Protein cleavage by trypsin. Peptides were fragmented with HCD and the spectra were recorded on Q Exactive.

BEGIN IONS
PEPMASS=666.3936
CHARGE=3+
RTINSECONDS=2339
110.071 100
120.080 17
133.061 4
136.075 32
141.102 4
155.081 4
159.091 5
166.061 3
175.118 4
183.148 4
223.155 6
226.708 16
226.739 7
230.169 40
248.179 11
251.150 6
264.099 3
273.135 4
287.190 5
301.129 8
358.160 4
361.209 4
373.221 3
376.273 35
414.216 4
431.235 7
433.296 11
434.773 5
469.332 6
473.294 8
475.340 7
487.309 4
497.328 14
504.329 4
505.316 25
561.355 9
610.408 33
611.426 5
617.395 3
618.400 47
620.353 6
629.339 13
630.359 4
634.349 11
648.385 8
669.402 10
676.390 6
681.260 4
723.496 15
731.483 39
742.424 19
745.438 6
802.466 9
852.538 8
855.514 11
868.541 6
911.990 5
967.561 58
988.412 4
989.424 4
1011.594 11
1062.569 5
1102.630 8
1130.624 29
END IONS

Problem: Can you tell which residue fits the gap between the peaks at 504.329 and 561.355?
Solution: The gap equals 57.026 and corresponds to glycine (G), which has a residue mass of 57.021.

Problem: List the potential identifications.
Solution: (tmt)-NDGLILVGLAGPSGAGK(tmt)
Match probability: 99%

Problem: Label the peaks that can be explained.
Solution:
ion	m/z
tag ion	230.169
y6^2	373.221
y1	376.273
a2	431.235
y2	433.296
y3-NH3	487.309
y3	504.329
y4	561.355
b4	629.339
y5	648.385
b5	742.424
y6	745.438
y7	802.466
b6	855.514
b8	1011.594